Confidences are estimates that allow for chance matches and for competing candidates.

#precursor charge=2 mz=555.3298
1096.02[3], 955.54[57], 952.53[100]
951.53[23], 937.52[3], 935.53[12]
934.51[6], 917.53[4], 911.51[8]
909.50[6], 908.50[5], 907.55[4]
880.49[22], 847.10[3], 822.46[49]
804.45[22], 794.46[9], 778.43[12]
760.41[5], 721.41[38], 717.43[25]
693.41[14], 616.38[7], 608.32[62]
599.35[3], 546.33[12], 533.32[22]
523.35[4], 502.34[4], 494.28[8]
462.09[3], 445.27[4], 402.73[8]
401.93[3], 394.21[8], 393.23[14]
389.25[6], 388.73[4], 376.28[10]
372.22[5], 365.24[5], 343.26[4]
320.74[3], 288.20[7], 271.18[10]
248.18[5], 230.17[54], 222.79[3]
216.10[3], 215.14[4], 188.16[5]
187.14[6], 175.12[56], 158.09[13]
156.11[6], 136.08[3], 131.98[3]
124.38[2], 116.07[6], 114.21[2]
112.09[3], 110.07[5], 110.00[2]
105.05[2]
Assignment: [TMT6plex]-YTNLTLR (0.99)
Chemical formula: C47[13C]4H85N12[15N]O14 | Error: +0.6 ppm | Share of listed intensity explained: 54% | Bonds covered: 6 of 6 | Source protein: WD repeat domain 1 (WDR1, A0ABI7ZXA9) | Position in protein: 390-396 | Protein's organism: Felis catus
Assigned peaks:
imm. R-NH3 112.09
imm. Y 136.08
y(1)-NH3 158.09
y(1) 175.12
int. LT-CO 187.14
int. LT 215.14
int. TN 216.10
cleaved tag 230.17
y(2)-NH3 271.18
y(2) 288.20
a(1) 365.24
y(3)-NH3 372.22
y(3) 389.25
b(1) 393.23
b(2) 494.28
y(4) 502.34
precursor-H2O 2+ 546.33
y(5)-NH3 599.35
b(3) 608.32
y(5) 616.38
a(4) 693.41
y(6) 717.43
b(4) 721.41
a(5) 794.46
b(5)-H2O 804.45
b(5) 822.46
b(6)-H2O 917.53

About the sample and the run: Organism of origin: Felis catus. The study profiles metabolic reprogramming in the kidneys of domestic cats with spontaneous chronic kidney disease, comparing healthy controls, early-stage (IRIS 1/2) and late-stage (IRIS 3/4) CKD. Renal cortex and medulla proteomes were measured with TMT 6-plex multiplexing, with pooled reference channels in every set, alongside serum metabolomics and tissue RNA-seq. Protease used: trypsin. Instrument used: Orbitrap Fusion Lumos.